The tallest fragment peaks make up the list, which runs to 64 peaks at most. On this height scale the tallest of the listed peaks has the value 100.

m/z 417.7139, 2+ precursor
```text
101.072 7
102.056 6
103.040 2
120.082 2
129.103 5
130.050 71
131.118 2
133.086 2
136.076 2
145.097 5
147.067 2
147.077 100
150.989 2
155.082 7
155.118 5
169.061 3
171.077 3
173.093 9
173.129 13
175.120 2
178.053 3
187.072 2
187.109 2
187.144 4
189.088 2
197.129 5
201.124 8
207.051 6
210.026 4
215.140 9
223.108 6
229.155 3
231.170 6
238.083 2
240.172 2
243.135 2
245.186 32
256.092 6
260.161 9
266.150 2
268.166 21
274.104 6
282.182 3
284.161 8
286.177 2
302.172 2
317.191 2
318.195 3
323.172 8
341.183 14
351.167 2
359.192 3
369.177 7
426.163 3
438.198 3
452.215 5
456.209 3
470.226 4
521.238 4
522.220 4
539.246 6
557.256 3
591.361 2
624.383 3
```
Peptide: EGSITSIQ
Posterior probability: 90%
Mods: none; Calculated mass: 833.4131 Da; Intensity explained: 58%; Bond coverage: 4 of 7; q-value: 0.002; Precursor neutral mass: 833.413 Da
Ions assigned:
```text
101.072 7 immonium Q
102.056 6 a1
103.040 2 ?
120.082 2 ?
129.103 5 ?
130.050 71 y1-17
131.118 2 ?
133.086 2 ?
136.076 2 ?
145.097 5 ?
147.067 2 ?
147.077 100 y1
150.989 2 ?
155.082 7 ?
155.118 5 ?
169.061 3 b2-18
171.077 3 int. TS-18
173.093 9 ?
173.129 13 int. SI-28
175.120 2 ?
178.053 3 ?
187.072 2 b2
187.109 2 ?
187.144 4 int. IT-28
189.088 2 int. TS
197.129 5 int. IT-18
201.124 8 int. SI
207.051 6 ?
210.026 4 ?
215.140 9 int. IT
223.108 6 ?
229.155 3 ?
231.170 6 ?
238.083 2 ?
240.172 2 ?
243.135 2 y2-17
245.186 32 ?
256.092 6 b3-18
260.161 9 y2
266.150 2 ?
268.166 21 ?
274.104 6 b3
282.182 3 ?
284.161 8 int. SIT-18
286.177 2 ?
302.172 2 int. SIT
317.191 2 ?
318.195 3 ?
323.172 8 ?
341.183 14 ?
351.167 2 ?
359.192 3 int. GSIT
369.177 7 b4-18
426.163 3 ?
438.198 3 ?
452.215 5 ?
456.209 3 ?
470.226 4 b5-18
521.238 4 ?
522.220 4 ?
539.246 6 ?
557.256 3 b6-18
591.361 2 ?
624.383 3 ?
```

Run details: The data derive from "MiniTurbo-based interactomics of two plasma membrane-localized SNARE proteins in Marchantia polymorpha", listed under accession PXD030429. Sample: Marchantia polymorpha. The protein sample was treated with trypsin for digestion. Note that the data were acquired on Q Exactive with HCD fragmentation.